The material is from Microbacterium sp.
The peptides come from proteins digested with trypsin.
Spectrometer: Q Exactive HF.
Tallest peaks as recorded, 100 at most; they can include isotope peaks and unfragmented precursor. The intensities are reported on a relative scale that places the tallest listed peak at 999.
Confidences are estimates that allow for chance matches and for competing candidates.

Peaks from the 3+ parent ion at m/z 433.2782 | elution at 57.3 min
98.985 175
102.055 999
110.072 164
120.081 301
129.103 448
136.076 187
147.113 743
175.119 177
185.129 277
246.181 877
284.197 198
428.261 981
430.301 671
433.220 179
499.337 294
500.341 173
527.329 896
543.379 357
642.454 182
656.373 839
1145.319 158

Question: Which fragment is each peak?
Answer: [(147.11, "y1 +K"), (246.18, "y2 +V"), (430.30, "y4 +AI"), (642.45, "y6 +VI"), (428.26, "b4"), (527.33, "b5 +V"), (656.37, "b6 +E"), (129.10, "y1-H2O"), (499.34, "a5"), (185.13, "internal-IA"), (284.20, "internal-VIA"), (102.06, "imm. E"), (500.34, "a5 M+1")]

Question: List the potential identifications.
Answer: RLTGVEVIAIVK
Confidence in the match: very strong, 99%

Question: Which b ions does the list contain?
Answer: b4, b5 and b6.

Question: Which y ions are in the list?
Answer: y1, y2, y4 and y6.

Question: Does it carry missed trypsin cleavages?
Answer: 1, on the C-terminal side of R1.

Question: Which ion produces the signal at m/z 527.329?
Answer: The peak at m/z 527.329 is assigned to b5, which represents the first 5 residues (RLTGV), charge 1+.